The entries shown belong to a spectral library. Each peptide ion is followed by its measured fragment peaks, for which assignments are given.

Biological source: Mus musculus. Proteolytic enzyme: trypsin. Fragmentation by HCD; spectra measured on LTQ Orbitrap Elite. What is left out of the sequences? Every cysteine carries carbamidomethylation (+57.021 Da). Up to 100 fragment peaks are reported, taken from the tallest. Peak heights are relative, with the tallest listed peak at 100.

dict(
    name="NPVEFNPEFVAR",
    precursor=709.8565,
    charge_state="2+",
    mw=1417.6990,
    msms=[(125.914,9),(129.102,12),(129.718,10),(151.427,9),(173.728,11),(181.562,50),(184.107,11,"a2"),(199.896,10),(200.139,38),(212.103,49,"b2"),(228.132,14),(240.098,32),(294.144,25,"b3-NH3"),(294.180,16),(311.171,34,"b3"),(440.213,32,"b4"),(568.283,20),(570.257,16,"b5-NH3"),(577.755,51),(596.788,41),(648.791,22),(649.295,23),(652.839,21,"y11++"),(653.336,39),(657.305,100),(692.337,14),(692.648,13),(700.847,25,"parent-H2O++"),(701.344,39,"parent-NH3++"),(718.382,53,"y6"),(762.361,23),(783.381,22),(832.425,35,"y7"),(897.942,16),(979.490,54,"y8"),(1074.508,21,"b9"),(1108.541,50,"y9"),(1252.391,15)]
)
ID confidence: 99%